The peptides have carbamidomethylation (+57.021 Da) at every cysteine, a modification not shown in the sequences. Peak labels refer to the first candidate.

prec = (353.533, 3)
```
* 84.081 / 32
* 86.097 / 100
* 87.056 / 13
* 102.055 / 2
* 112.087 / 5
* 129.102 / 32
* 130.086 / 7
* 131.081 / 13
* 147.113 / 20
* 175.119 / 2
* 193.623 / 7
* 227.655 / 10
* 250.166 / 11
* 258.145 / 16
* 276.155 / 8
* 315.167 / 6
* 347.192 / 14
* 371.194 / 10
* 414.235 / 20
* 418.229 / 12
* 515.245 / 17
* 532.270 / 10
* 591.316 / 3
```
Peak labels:
| m/z | ion |
|---|---|
| 147.11 | y1 +K |
| 276.16 | y2 +E |
| 347.19 | y3 +A |
| 418.23 | y4 +A |
| 532.27 | y5 +N |
| 315.17 | b3 +AKD |
| 414.24 | b4 +V |
| 129.10 | y1-H2O |
| 130.09 | y1-NH3 |
| 258.15 | y2-H2O |
| 515.25 | y5-NH3 |
| 84.08 | imm(K-NH3) |
| 86.10 | imm(L/I) |
| 87.06 | imm(N) |
| 102.06 | imm(E) |
First choice: AKDVLNAAEK
Certainty: 0.99
Not ruled out: none found
Mods: none; Formula: C45H79N13O16; Calculated mass: 1057.5768 Da; Matched intensity: 84%; Bond coverage: 7 of 9; From protein: Acetylornithine aminotransferase (argD, P59319); Measured neutral mass: 1057.577 Da

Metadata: organism=Pseudomonas putida KT2440. Conditions of this sample: strain: PaW85 (KT2440 isogenic); material: whole cells; genotype: wild type; medium: M9 glucose + casamino acids; time: mid-log phase. Peptides were generated by digestion with trypsin. The measurements were made on LTQ Orbitrap XL.